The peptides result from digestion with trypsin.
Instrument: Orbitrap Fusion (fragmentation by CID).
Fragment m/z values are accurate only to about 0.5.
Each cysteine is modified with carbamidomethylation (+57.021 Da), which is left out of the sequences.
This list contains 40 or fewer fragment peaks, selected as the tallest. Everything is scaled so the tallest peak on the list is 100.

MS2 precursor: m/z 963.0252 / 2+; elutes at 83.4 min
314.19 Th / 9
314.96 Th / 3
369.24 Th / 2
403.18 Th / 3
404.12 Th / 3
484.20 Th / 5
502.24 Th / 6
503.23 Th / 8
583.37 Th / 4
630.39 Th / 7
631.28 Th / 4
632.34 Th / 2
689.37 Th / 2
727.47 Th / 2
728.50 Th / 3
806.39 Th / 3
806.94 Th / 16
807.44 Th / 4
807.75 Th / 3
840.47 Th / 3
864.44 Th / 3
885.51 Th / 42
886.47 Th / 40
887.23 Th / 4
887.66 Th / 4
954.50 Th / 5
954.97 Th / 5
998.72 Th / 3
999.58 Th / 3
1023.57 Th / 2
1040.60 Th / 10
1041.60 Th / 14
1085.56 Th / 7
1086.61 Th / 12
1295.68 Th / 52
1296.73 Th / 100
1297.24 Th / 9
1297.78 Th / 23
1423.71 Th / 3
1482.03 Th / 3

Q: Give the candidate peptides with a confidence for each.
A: VVDMGKPISIPVGEGTLGR (almost certain)

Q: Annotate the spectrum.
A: 1295.68 y13, 885.51 y9, 806.94 y16(2+), 1040.60 b10, 314.19 b3, 503.23 y5, 1085.56 y11, 630.39 b6, 502.24 b5, 484.20 b5-18, 998.72 y10, 1423.71 y14, 840.47 b8, 999.58 y10 isotope, 727.47 b7, 689.37 y7, 632.34 y6, 1023.57 b10-17

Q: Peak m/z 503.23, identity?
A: That peak, m/z 503.23, is y5: the last 5 residues (GTLGR), charge 1+.

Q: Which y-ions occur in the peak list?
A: y5, y6, y7, y9, y10, y11, y13, y14 and y16.

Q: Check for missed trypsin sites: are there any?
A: None were missed.